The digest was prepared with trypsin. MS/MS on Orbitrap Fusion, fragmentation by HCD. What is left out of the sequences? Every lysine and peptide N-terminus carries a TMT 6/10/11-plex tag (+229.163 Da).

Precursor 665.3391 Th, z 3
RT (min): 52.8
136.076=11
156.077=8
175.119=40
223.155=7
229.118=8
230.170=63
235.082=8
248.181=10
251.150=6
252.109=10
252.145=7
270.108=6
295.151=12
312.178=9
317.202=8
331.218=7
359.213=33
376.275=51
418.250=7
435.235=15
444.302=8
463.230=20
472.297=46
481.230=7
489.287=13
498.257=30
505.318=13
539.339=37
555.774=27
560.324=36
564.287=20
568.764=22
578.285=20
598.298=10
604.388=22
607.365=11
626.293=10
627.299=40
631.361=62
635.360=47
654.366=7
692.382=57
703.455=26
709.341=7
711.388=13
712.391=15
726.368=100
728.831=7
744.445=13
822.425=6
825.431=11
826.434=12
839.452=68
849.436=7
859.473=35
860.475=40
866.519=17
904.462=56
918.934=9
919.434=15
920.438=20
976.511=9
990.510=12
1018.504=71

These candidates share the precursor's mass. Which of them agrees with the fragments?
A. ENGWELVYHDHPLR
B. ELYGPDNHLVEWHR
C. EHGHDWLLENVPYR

Chosen: B (ELYGPDNHLVEWHR).

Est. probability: 0.99
Labelled peaks: 136.076 immonium Y, 175.119 y1, 223.155 HL-CO internal, 229.118 VE internal, 230.170 intact tag, 251.150 HL internal, 252.109 NH internal, 270.108 GPD internal, 295.151 y2-NH3, 312.178 y2, 331.218 a1, 359.213 b1, 444.302 a2, 472.297 b2, 481.230 y3-NH3, 498.257 y3, 578.285 b8²⁺, 607.365 a3, 627.299 y4, 635.360 b3, 692.382 b4, 709.341 y5-NH3, 726.368 y5, 822.425 y6-NH3, 839.452 y6, 904.462 b6, 976.511 y7, 990.510 a7, 1018.504 b7